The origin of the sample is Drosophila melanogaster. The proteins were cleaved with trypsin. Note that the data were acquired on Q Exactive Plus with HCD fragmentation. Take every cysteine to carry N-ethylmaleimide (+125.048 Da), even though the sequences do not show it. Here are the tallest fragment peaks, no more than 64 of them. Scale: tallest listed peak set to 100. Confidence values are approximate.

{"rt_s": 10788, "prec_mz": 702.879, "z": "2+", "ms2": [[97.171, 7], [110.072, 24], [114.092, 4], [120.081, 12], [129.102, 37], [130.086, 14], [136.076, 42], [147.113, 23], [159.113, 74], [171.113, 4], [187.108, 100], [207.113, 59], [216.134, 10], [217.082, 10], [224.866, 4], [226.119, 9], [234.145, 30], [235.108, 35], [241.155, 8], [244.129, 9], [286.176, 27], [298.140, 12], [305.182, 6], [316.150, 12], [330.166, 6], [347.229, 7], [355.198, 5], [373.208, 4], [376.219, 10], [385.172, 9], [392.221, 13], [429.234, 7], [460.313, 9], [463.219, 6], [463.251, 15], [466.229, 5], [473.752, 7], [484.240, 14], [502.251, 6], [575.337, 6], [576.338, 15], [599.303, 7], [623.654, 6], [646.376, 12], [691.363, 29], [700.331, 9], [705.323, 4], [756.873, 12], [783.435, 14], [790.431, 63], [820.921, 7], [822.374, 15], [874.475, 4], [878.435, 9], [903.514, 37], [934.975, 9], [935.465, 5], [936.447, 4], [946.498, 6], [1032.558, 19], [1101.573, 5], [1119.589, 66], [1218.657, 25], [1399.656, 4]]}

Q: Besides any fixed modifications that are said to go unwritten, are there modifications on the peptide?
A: Modifications to report: none.

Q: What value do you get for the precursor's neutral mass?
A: The calculation (m/z − 1.00728) × 2 returns 1403.743 Da.

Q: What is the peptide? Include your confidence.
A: SVVSEIVDLSAASK
Reliability: fairly confident, 90%

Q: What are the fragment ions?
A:
  147.113 y1
  234.145 y2
  305.182 y3
  376.219 y4
  463.251 y5
  576.338 y6
  691.363 y7
  790.431 y8
  903.514 y9
  1032.558 y10
  1119.589 y11
  1218.657 y12
  187.108 b2
  286.176 b3
  373.208 b4
  502.251 b5
  129.102 y1-H2O
  130.086 y1-NH3
  216.134 y2-H2O
  1101.573 y11-H2O
  355.198 b4-H2O
  484.240 b5-H2O
  159.113 a2
  217.082 int SE
  298.140 int VSE-H2O
  316.150 int VSE
  330.166 int SEI
  429.234 int VSEI